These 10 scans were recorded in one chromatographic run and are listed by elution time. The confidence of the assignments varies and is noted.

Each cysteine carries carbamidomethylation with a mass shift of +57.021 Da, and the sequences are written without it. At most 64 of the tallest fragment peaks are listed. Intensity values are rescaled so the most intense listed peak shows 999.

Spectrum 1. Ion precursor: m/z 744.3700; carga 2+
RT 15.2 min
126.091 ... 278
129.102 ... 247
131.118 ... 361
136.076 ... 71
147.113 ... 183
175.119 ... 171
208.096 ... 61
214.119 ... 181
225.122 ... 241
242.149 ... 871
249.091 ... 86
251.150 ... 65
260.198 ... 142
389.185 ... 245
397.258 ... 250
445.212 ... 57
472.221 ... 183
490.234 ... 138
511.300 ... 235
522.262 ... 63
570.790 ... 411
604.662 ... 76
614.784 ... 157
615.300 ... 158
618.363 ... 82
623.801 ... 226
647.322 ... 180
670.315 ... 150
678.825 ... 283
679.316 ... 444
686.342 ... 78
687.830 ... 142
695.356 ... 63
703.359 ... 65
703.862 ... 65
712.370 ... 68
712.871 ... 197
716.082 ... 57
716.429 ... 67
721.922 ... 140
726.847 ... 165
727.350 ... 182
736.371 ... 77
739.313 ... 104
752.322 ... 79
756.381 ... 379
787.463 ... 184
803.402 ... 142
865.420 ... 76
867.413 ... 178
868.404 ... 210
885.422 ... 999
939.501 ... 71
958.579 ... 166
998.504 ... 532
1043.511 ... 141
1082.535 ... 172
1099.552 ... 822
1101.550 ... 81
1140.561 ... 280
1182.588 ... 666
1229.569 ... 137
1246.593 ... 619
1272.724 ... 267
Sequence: LQM[Oxidation]TIENMNHLK (confidence 0.99)
Protein's organism: Homo sapiens
Peak identities: 147.113 is y1+ | 260.198 is y2+ | 397.258 is y3+ | 511.300 is y4+ | 756.381 is y6+ | 885.422 is y7+ | 998.504 is y8+ | 1099.552 is y9+ | 1246.593 is y10+ | 623.801 is y10++ | 687.830 is y11++ | 242.149 is b2+ | 389.185 is b3+ | 490.234 is b4+ | 614.784 is b10++ | 129.102 is y1-H2O+ | 867.413 is y7-H2O+ | 868.404 is y7-NH3+ | 1082.535 is y9-NH3+ | 1182.588 is y10-CH4SO+ | 1229.569 is y10-NH3+ | 678.825 is y11-H2O++ | 679.316 is y11-NH3++ | 225.122 is b2-NH3+ | 472.221 is b4-H2O+ | 712.370 is p-CH4SO++ | 249.091 is internal-M[Oxidation]T | 251.150 is internal-HL

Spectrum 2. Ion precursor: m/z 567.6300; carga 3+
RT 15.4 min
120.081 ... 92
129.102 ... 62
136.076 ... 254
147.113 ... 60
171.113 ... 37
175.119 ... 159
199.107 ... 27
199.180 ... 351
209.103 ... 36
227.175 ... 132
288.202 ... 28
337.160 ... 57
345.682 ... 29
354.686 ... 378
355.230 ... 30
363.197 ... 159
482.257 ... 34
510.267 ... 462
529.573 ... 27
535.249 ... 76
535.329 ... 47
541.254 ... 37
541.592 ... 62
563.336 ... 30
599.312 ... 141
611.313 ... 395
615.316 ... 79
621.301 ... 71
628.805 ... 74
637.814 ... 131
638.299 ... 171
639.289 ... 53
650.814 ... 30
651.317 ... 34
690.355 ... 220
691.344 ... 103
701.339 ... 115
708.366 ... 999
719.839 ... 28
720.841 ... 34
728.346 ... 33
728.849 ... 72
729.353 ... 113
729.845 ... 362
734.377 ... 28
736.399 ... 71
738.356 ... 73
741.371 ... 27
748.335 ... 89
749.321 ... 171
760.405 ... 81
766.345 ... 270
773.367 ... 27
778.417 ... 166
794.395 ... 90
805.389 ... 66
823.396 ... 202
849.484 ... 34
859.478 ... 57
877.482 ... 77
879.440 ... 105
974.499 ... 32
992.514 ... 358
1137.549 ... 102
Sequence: IIQAHGGTVDPTFTSR with an M+1 precursor (confidence 0.90)
Protein's organism: Homo sapiens
Peak identities: 175.119 is y1+ | 363.197 is y3+ | 510.267 is y4+ | 611.313 is y5+ | 708.366 is y6+ | 354.686 is y6++ | 823.396 is y7+ | 1137.549 is y11+ | 637.814 is y12++ | 227.175 is b2+ | 355.230 is b3+ | 563.336 is b5+ | 778.417 is b8+ | 877.482 is b9+ | 992.514 is b10+ | 690.355 is y6-H2O+ | 691.344 is y6-NH3+ | 345.682 is y6-H2O++ | 805.389 is y7-H2O+ | 628.805 is y12-H2O++ | 728.346 is y14-H2O++ | 728.849 is y14-NH3++ | 760.405 is b8-H2O+ | 859.478 is b9-H2O+ | 974.499 is b10-H2O+ | 199.180 is a2+ | 171.113 is internal-PT-CO | 199.107 is internal-PT | 209.103 is internal-AH | 337.160 is internal-QAH | 120.081 is Imm-F | 729.353 is y14-NH3++ M+1

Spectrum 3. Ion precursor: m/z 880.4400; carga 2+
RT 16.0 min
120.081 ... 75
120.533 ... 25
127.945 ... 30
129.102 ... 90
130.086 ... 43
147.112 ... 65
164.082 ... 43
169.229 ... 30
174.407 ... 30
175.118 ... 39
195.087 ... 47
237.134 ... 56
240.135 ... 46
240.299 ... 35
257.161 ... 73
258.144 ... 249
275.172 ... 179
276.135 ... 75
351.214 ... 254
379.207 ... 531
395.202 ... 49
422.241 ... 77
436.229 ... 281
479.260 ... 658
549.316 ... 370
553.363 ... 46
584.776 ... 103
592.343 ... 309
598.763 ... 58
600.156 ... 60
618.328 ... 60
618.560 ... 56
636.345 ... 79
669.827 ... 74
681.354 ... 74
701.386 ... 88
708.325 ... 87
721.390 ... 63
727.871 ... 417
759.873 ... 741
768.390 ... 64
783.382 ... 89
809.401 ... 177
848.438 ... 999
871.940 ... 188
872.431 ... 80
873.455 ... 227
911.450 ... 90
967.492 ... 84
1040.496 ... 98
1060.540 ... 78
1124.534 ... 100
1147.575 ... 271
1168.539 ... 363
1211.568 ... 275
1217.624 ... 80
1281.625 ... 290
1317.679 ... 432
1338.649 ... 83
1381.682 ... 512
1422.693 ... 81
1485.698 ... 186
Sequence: AAVHGLSM[Oxidation]QQEIGFQK (confidence 0.99)
Protein's organism: Homo sapiens
Peak identities: 147.112 is y1+ | 275.172 is y2+ | 422.241 is y3+ | 479.260 is y4+ | 592.343 is y5+ | 721.390 is y6+ | 1124.534 is y9+ | 1211.568 is y10+ | 1381.682 is y12+ | 759.873 is y13++ | 809.401 is y14++ | 379.207 is b4+ | 436.229 is b5+ | 549.316 is b6+ | 636.345 is b7+ | 783.382 is b8+ | 911.450 is b9+ | 1168.539 is b11+ | 584.776 is b11++ | 1281.625 is b12+ | 1338.649 is b13+ | 669.827 is b13++ | 1485.698 is b14+ | 129.102 is y1-H2O+ | 130.086 is y1-NH3+ | 257.161 is y2-H2O+ | 258.144 is y2-NH3+ | 1060.540 is y9-CH4SO+ | 1147.575 is y10-CH4SO+ | 1317.679 is y12-CH4SO+ | 727.871 is y13-CH4SO++ | 618.328 is b7-H2O+ | 1217.624 is b12-CH4SO+ | 351.214 is a4+ | 848.438 is p-CH4SO++ | 871.940 is p-NH3++ | 195.087 is internal-HG | 237.134 is internal-VH | 276.135 is internal-FQ | 395.202 is internal-HGLS | 120.081 is Imm-F

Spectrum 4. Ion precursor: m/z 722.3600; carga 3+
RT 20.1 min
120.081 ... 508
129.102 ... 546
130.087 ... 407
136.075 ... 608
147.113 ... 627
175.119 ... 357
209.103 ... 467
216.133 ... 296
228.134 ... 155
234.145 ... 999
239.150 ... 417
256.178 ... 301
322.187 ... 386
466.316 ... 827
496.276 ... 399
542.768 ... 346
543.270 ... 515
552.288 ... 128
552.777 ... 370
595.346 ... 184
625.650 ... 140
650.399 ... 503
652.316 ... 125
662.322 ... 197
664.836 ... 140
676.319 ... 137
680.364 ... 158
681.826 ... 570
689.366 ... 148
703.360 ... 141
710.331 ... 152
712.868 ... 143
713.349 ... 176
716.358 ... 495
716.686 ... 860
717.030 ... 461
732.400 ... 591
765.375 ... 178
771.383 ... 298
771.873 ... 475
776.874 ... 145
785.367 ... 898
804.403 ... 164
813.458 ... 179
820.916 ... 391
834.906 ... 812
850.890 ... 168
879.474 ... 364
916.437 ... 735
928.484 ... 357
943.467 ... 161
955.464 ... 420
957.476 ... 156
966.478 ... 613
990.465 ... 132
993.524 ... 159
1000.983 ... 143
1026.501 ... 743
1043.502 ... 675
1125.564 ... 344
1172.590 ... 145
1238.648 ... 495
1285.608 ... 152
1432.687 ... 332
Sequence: VRPLPSYDDQNFHVYVSK with an M+1 precursor (confidence 0.90)
Protein's organism: Homo sapiens
Peak identities: 147.113 is y1+ | 234.145 is y2+ | 496.276 is y4+ | 595.346 is y5+ | 732.400 is y6+ | 879.474 is y7+ | 993.524 is y8+ | 676.319 is y11++ | 256.178 is b2+ | 466.316 is b4+ | 650.399 is b6+ | 813.458 is b7+ | 928.484 is b8+ | 1043.502 is b9+ | 1285.608 is b11+ | 1432.687 is b12+ | 785.367 is b13++ | 834.906 is b14++ | 916.437 is b15++ | 129.102 is y1-H2O+ | 130.087 is y1-NH3+ | 216.133 is y2-H2O+ | 552.288 is y9-H2O++ | 552.777 is y9-NH3++ | 239.150 is b2-NH3+ | 1026.501 is b9-NH3+ | 776.874 is b13-NH3++ | 957.476 is b16-NH3++ | 1000.983 is b17-NH3++ | 716.358 is p-NH3+++ | 120.081 is Imm-F | 136.075 is Imm-Y

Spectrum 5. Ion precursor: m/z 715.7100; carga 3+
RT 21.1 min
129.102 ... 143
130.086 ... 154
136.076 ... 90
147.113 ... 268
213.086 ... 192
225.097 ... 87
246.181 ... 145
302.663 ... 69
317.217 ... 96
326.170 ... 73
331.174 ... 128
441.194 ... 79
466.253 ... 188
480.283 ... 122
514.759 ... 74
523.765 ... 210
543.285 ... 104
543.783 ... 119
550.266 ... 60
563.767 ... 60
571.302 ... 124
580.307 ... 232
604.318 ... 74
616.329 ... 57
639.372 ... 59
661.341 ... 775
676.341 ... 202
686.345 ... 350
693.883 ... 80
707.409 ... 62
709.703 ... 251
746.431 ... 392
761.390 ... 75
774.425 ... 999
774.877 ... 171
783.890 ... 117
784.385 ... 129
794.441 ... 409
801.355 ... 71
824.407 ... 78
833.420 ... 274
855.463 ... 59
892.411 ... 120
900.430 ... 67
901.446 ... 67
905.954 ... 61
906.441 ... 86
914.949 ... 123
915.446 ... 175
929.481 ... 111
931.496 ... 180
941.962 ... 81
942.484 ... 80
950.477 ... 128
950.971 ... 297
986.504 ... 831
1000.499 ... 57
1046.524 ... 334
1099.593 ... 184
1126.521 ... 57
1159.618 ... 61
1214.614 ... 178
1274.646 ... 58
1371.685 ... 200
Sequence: RFTAQGLPDLN[Deamidated]HSQVYAVK (confidence 0.99)
Protein's organism: Homo sapiens
Peak identities: 147.113 is y1+ | 246.181 is y2+ | 317.217 is y3+ | 480.283 is y4+ | 707.409 is y6+ | 794.441 is y7+ | 931.496 is y8+ | 466.253 is y8++ | 1046.524 is y9+ | 523.765 is y9++ | 1159.618 is y10+ | 580.307 is y10++ | 1274.646 is y11+ | 1371.685 is y12+ | 686.345 is y12++ | 604.318 is b5+ | 302.663 is b5++ | 661.341 is b6+ | 331.174 is b6++ | 774.425 is b7+ | 986.504 is b9+ | 1099.593 is b10+ | 1214.614 is b11+ | 676.341 is b12++ | 783.890 is b14++ | 833.420 is b15++ | 914.949 is b16++ | 950.477 is b17++ | 129.102 is y1-H2O+ | 130.086 is y1-NH3+ | 514.759 is y9-H2O++ | 571.302 is y10-H2O++ | 774.877 is b14-H2O++ | 824.407 is b15-H2O++ | 905.954 is b16-H2O++ | 906.441 is b16-NH3++ | 941.962 is b17-NH3++ | 746.431 is a7+ | 709.703 is p-H2O+++ | 213.086 is internal-PD | 225.097 is internal-HS | 326.170 is internal-LPD | 441.194 is internal-PDLN[Deamidated] | 136.076 is Imm-Y | 784.385 is b14++ M+1 | 915.446 is b16++ M+1

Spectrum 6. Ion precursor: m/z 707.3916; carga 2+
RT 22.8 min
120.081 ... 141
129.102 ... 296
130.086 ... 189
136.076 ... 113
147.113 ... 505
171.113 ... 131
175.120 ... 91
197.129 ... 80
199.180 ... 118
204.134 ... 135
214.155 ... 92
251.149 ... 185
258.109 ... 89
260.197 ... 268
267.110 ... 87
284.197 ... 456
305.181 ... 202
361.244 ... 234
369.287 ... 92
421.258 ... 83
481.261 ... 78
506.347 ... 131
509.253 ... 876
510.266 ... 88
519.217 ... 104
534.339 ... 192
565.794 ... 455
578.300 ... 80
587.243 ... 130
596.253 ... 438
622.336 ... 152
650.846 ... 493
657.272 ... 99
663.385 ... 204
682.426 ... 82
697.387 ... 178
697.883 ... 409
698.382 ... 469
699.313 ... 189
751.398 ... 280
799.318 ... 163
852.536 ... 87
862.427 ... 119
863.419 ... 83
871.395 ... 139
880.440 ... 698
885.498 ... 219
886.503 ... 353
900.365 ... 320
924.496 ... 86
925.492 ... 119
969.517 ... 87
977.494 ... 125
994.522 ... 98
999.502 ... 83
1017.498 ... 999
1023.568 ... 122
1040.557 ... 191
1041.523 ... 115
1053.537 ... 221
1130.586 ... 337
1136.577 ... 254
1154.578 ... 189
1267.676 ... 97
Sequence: IGILHENFQ[Deamidated]TLK (confidence 0.90); IGILHEN[Deamidated]FQTLK (confidence 0.05)
Positional isomers that this scan does not fully resolve.
Protein's organism: Homo sapiens
Peak identities (top candidate): 147.113 is y1+ | 260.197 is y2+ | 361.244 is y3+ | 751.398 is y6+ | 880.440 is y7+ | 1017.498 is y8+ | 509.253 is y8++ | 1130.586 is y9+ | 565.794 is y9++ | 622.336 is y10++ | 650.846 is y11++ | 171.113 is b2+ | 284.197 is b3+ | 534.339 is b5+ | 663.385 is b6+ | 924.496 is b8+ | 1053.537 is b9+ | 1154.578 is b10+ | 1267.676 is b11+ | 129.102 is y1-H2O+ | 130.086 is y1-NH3+ | 862.427 is y7-H2O+ | 863.419 is y7-NH3+ | 1136.577 is b10-H2O+ | 506.347 is a5+ | 698.382 is p-H2O++ | 251.149 is internal-LH | 267.110 is internal-HE | 421.258 is internal-GILH | 120.081 is Imm-F

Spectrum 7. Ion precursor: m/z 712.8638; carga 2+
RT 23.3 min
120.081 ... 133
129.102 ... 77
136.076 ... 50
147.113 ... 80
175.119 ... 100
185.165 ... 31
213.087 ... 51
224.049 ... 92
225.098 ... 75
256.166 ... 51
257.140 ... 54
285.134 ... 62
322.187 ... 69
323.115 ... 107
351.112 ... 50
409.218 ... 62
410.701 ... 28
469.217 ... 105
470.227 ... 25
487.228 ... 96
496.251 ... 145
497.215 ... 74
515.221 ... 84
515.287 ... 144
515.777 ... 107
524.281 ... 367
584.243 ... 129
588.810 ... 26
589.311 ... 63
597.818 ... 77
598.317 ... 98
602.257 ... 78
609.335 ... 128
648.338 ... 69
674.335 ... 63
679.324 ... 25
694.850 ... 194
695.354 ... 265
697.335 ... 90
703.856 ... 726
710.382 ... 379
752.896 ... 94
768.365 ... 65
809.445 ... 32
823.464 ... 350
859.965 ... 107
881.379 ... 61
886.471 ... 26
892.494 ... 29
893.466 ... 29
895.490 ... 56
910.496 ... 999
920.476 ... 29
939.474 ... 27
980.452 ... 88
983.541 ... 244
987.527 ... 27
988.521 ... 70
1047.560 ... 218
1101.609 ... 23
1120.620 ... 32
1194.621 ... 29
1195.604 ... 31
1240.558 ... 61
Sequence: ETFHSLTISFSR (confidence 0.99)
Protein's organism: Homo sapiens
Peak identities: 175.119 is y1+ | 409.218 is y3+ | 496.251 is y4+ | 609.335 is y5+ | 710.382 is y6+ | 823.464 is y7+ | 910.496 is y8+ | 1047.560 is y9+ | 524.281 is y9++ | 1194.621 is y10+ | 597.818 is y10++ | 648.338 is y11++ | 515.221 is b4+ | 602.257 is b5+ | 892.494 is y8-H2O+ | 893.466 is y8-NH3+ | 588.810 is y10-H2O++ | 213.087 is b2-H2O+ | 497.215 is b4-H2O+ | 584.243 is b5-H2O+ | 697.335 is b6-H2O+ | 487.228 is a4+ | 703.856 is p-H2O++ | 225.098 is internal-HS | 257.140 is internal-FH-CO | 285.134 is internal-FH | 120.081 is Imm-F | 598.317 is y10++ M+1

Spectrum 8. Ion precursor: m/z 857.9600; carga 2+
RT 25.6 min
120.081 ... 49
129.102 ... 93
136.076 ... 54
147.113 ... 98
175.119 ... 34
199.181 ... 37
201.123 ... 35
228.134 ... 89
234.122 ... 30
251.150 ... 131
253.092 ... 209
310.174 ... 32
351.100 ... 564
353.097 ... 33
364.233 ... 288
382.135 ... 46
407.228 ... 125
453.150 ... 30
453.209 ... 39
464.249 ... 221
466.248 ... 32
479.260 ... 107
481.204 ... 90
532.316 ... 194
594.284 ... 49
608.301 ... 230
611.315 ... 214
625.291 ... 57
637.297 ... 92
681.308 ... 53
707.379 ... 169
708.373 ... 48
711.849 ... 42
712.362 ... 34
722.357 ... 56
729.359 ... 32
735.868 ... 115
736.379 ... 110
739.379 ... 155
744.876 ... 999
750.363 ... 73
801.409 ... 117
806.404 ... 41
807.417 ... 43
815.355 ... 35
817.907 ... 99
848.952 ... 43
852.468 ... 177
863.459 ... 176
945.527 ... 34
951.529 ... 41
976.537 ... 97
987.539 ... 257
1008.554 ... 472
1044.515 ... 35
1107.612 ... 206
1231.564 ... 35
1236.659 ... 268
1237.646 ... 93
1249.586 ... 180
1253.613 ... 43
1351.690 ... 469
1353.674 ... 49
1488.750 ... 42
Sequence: LLHDQ[Deamidated]VGVIQFGPYK (confidence 0.99)
Protein's organism: Homo sapiens
Peak identities: 147.113 is y1+ | 310.174 is y2+ | 407.228 is y3+ | 464.249 is y4+ | 611.315 is y5+ | 739.379 is y6+ | 852.468 is y7+ | 951.529 is y8+ | 1008.554 is y9+ | 1107.612 is y10+ | 1236.659 is y11+ | 1351.690 is y12+ | 1488.750 is y13+ | 744.876 is y13++ | 801.409 is y14++ | 364.233 is b3+ | 479.260 is b4+ | 608.301 is b5+ | 707.379 is b6+ | 863.459 is b8+ | 976.537 is b9+ | 129.102 is y1-H2O+ | 594.284 is y5-NH3+ | 722.357 is y6-NH3+ | 735.868 is y13-H2O++ | 736.379 is y13-NH3++ | 199.181 is a2+ | 848.952 is p-H2O++ | 251.150 is internal-LH | 253.092 is internal-HD | 382.135 is internal-HDQ[Deamidated] | 481.204 is internal-HDQ[Deamidated]V | 120.081 is Imm-F | 136.076 is Imm-Y

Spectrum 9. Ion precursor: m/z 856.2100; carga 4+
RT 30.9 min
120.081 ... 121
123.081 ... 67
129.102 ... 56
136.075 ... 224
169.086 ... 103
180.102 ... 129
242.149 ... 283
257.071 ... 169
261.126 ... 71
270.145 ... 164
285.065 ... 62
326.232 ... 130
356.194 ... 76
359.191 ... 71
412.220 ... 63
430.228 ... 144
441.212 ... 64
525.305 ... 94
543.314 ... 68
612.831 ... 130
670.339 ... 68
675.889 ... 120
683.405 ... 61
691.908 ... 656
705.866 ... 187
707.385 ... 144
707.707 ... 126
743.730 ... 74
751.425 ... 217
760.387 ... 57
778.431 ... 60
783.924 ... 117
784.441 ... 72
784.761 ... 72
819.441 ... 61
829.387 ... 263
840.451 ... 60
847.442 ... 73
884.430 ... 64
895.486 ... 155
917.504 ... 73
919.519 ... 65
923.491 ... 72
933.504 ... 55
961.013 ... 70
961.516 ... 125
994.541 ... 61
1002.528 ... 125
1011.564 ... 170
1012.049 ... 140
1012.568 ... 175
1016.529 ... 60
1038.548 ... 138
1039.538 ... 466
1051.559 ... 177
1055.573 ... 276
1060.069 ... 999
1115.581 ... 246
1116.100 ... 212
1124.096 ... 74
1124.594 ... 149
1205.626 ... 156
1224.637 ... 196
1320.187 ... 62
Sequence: STVAALLQN[Deamidated]LYQPTGGQLLLDGKPLPQYEHR (confidence 0.55); STVAALLQ[Deamidated]NLYQPTGGQLLLDGKPLPQYEHR (confidence 0.20); STVAALLQNLYQPTGGQLLLDGKPLPQYEHR with an M+1 precursor (confidence 0.15)
Protein's organism: Homo sapiens
Peak identities (top candidate): 441.212 is y3+ | 829.387 is y6+ | 1039.538 is y8+ | 1224.637 is y10+ | 612.831 is y10++ | 670.339 is y11++ | 961.013 is y17++ | 1060.069 is y19++ | 1124.096 is y20++ | 1205.626 is y21++ | 359.191 is b4+ | 430.228 is b5+ | 543.314 is b6+ | 784.441 is b8+ | 1012.568 is b10+ | 895.486 is y15-NH3++ | 923.491 is y16-H2O++ | 1002.528 is y18-H2O++ | 1051.559 is y19-NH3++ | 1115.581 is y20-NH3++ | 270.145 is b3-H2O+ | 412.220 is b5-H2O+ | 525.305 is b6-H2O+ | 994.541 is b10-H2O+ | 242.149 is internal-LQ | 356.194 is internal-GGQL | 136.075 is Imm-Y | 961.516 is y17++ M+1 | 1124.594 is y20++ M+1

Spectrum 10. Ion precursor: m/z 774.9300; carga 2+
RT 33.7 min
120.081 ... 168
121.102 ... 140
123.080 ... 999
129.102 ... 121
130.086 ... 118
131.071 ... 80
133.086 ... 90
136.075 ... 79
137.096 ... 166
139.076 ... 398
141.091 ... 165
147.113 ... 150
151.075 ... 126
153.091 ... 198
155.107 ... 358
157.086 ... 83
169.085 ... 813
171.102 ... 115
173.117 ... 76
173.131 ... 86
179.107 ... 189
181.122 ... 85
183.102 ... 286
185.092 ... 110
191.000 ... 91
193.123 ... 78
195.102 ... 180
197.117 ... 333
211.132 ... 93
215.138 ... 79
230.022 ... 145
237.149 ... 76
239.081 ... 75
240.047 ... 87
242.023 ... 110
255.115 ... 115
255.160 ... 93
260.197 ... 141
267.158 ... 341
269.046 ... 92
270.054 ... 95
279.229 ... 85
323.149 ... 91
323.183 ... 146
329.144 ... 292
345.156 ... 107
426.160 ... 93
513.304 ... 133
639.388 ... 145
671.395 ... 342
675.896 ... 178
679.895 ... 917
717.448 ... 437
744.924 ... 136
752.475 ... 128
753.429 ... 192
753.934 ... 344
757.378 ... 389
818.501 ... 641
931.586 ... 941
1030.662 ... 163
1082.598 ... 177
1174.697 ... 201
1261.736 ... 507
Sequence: [Carbamyl]-FPSGSVLTGTLSVLK (confidence 0.90)
Protein's organism: Homo sapiens
Peak identities: 147.113 is y1+ | 260.197 is y2+ | 717.448 is y7+ | 818.501 is y8+ | 931.586 is y9+ | 1030.662 is y10+ | 1174.697 is y12+ | 1261.736 is y13+ | 679.895 is y14++ | 129.102 is y1-H2O+ | 130.086 is y1-NH3+ | 671.395 is y14-NH3++ | 329.144 is internal-PSGS | 120.081 is Imm-F

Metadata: Derived from Homo sapiens. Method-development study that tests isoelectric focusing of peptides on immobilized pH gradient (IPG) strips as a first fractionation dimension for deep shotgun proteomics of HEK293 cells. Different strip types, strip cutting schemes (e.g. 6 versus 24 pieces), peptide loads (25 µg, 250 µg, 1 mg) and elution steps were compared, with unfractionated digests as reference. The sample: run type: fraction series; strain: HEK293; material: cells; fraction: 15. Enzyme used for proteolysis: trypsin. Method used for fragmentation: HCD.